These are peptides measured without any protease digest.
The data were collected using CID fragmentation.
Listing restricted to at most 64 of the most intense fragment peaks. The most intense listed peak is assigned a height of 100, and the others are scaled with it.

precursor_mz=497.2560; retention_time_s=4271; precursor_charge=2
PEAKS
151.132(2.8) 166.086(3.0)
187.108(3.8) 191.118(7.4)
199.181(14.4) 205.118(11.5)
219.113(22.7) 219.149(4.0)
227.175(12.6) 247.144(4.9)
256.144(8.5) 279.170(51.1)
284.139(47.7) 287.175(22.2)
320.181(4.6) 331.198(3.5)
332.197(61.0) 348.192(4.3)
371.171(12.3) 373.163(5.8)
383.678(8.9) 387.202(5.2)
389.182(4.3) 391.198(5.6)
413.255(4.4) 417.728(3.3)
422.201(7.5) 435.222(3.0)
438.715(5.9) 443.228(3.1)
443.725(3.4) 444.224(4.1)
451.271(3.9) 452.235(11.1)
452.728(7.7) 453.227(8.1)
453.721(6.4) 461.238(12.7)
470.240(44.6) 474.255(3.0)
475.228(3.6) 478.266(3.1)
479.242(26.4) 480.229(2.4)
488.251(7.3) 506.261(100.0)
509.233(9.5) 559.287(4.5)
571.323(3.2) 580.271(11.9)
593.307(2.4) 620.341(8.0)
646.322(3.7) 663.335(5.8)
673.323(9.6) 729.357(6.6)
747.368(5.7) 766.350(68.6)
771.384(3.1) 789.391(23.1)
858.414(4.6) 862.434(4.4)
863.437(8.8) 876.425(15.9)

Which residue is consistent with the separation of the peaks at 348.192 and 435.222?
It works out to 87.030, which fits serine (S) (residue mass 87.032).

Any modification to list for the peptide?
No, none.

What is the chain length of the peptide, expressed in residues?
It contains 9 residues.

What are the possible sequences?
FVTSAPWSV, 99%

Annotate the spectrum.
187.108 -> y2-H2O, 205.118 -> y2, 219.149 -> a2, 247.144 -> b2, 348.192 -> b3, 371.171 -> int PWS, 391.198 -> y3, 435.222 -> b4, 470.240 -> y4-H2O, 478.266 -> a5, 488.251 -> y4, 506.261 -> b5, 559.287 -> y5, 646.322 -> y6, 729.357 -> y7-H2O, 747.368 -> y7, 771.384 -> b7-H2O, 789.391 -> b7, 858.414 -> b8-H2O, 876.425 -> b8

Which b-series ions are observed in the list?
b2, b3, b4, b5, b7 and b8.